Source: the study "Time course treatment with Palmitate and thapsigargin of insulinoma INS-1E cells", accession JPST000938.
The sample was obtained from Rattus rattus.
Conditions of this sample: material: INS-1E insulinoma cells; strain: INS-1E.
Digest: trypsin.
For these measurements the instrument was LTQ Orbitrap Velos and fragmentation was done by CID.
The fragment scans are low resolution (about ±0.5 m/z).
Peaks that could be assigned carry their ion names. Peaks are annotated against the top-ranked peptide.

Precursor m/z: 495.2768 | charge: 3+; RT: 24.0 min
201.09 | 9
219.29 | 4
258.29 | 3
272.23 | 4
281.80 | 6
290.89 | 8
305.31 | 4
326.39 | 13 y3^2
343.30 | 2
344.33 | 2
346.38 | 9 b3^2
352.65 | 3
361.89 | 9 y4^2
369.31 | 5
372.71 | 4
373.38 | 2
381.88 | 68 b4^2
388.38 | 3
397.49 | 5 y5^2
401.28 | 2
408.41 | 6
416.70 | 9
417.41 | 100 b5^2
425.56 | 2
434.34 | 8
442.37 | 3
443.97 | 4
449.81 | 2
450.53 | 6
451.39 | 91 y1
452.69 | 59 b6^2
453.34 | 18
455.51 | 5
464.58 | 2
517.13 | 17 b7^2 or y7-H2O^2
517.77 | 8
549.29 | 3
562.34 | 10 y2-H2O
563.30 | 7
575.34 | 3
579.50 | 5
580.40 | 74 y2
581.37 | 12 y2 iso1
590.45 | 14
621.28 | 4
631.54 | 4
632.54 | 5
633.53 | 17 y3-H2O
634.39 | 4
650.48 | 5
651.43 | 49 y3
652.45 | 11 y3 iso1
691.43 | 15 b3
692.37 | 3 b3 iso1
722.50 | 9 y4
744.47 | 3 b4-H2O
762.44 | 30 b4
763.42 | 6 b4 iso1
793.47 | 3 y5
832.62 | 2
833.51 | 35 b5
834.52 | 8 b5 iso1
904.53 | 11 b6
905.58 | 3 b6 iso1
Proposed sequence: [+304.2054]-EEQAAAEK[+304.2054]
Conf.: 0.99
Modified residues: an iTRAQ 8-plex tag on the N-terminus and an iTRAQ 8-plex tag on K8 | Formula: C49[13C]14H106N16[15N]2O22 | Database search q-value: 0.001 | Neutral mass: 1482.809 Da | Order taken from the database: E1-Q3